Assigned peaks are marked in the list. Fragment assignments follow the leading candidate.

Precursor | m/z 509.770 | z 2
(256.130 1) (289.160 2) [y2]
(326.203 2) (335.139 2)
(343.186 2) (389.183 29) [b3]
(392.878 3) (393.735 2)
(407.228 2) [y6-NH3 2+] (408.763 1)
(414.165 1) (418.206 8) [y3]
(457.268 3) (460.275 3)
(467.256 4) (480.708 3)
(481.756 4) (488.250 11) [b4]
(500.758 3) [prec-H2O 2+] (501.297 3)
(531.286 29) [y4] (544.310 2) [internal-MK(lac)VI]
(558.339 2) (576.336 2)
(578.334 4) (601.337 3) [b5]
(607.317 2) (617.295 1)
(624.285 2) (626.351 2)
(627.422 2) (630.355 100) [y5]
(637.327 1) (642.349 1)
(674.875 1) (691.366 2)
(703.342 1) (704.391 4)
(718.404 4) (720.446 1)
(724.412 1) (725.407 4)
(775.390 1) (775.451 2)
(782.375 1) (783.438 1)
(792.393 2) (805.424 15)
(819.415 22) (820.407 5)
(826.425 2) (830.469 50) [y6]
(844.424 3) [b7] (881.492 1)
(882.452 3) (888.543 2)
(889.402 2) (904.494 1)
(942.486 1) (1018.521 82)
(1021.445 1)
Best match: GMK(lac)VIENR 75%
Precursor neutral mass: 1017.525 Da

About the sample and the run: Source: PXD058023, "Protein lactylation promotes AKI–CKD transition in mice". The sample is from Mus musculus. Kidney tissue ground in liquid nitrogen and lysed in 8 M urea with deacetylase inhibitors (NAM, TSA). Proteins reduced with DTT, alkylated with iodoacetamide and digested with trypsin. Lactyl-lysine peptides enriched, analysed by LC-MS/MS on a timsTOF Pro. Sample details: material: kidney. Cleavage enzyme: trypsin. Data acquired on timsTOF Pro. These are deconvoluted peaks, so an ion of higher charge, the precursor included, can appear at its 1+ m/z.